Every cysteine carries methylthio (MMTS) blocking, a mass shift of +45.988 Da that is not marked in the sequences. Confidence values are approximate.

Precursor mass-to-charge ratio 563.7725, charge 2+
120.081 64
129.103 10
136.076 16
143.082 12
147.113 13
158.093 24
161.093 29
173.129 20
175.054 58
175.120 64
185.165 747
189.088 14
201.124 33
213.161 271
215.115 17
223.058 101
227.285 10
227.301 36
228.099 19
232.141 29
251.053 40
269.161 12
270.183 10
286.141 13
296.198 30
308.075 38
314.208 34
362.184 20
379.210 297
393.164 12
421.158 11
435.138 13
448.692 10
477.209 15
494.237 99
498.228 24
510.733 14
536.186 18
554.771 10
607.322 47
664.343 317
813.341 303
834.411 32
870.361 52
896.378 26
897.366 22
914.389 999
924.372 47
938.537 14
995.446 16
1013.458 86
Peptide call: LVTCGLDFGR (0.99)
Formula: C48H79N13O14S2; Theoretical neutral mass: 1125.5311 Da; Matched intensity: 90%; Residues whose order the peaks leave open: none
Fragment annotation: 120.081 = Imm-F | 158.093 = y1-NH3 | 173.129 = VT-CO internal | 175.120 = y1 | 185.165 = a2 | 201.124 = VT internal | 213.161 = b2 | 215.115 = y2-NH3 | 223.058 = TC-CO internal | 232.141 = y2 | 251.053 = TC internal | 286.141 = GLD internal | 296.198 = b3-H2O | 308.075 = TCG internal | 314.208 = b3 | 362.184 = y3-NH3 | 379.210 = y3 | 421.158 = TCGL internal | 435.138 = CGLD internal | 448.692 = y8-H2O 2+ | 477.209 = y4-NH3 | 494.237 = y4 | 498.228 = y9-H2O 2+ | 554.771 = p-H2O 2+ | 607.322 = y5 | 664.343 = y6 | 813.341 = y7 | 896.378 = y8-H2O | 897.366 = y8-NH3 | 914.389 = y8 | 995.446 = y9-H2O | 1013.458 = y9

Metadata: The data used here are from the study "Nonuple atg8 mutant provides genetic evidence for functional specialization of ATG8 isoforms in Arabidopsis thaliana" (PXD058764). This one is from Arabidopsis thaliana. The sample: strain: Col-0; material: seedlings, 7-day-old; extract: streptavidin pull-down of biotinylated proteins, on-bead trypsin digest. The peptides come from proteins digested with trypsin. Fragmentation by HCD; spectra measured on Orbitrap Exploris 480.